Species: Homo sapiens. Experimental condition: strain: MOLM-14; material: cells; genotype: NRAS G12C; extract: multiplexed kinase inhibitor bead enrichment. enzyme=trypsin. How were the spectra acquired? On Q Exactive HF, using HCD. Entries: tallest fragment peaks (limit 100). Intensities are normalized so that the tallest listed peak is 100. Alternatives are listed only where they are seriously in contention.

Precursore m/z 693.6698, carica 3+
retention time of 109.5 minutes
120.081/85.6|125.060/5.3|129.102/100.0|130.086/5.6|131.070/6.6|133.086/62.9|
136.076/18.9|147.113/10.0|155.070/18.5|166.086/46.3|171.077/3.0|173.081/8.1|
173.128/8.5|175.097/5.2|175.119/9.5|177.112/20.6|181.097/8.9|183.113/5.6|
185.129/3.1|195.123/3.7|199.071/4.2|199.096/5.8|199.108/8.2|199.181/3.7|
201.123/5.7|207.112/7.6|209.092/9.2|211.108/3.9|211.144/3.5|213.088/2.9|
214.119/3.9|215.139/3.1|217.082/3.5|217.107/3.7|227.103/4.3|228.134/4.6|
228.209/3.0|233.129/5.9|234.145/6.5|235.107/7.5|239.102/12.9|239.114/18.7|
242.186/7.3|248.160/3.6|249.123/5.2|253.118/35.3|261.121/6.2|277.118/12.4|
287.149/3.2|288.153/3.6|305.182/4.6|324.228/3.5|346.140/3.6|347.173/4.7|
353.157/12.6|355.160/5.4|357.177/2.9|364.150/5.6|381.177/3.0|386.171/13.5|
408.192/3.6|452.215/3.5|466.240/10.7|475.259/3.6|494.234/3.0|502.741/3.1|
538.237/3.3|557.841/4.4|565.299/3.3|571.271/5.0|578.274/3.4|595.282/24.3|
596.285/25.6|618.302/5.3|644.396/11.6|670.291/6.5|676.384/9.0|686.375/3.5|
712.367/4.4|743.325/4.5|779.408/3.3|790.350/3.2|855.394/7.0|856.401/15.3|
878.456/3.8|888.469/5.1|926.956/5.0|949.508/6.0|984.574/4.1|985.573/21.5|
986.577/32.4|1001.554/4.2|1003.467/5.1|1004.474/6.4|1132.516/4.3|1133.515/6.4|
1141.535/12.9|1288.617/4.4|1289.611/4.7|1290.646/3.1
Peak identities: 175.119 y1 +R, 670.291 y5, 1141.535 y9, 571.271 y9++, 1288.617 y10 +F, 926.956 y16++, 618.302 y16+++, 227.103 b2 +EP, 386.171 y3-H2O, 209.092 b2-H2O, 199.108 a2, 120.081 immonium F, 1289.611 y10 iso1
Top hit: EPPPGEAIFPFNIHENDR 90%
Elemental formula: C94H135N25O29; Precursor error: +0.9 ppm; Share of listed intensity explained: 17%; Observed mass: 2077.988 Da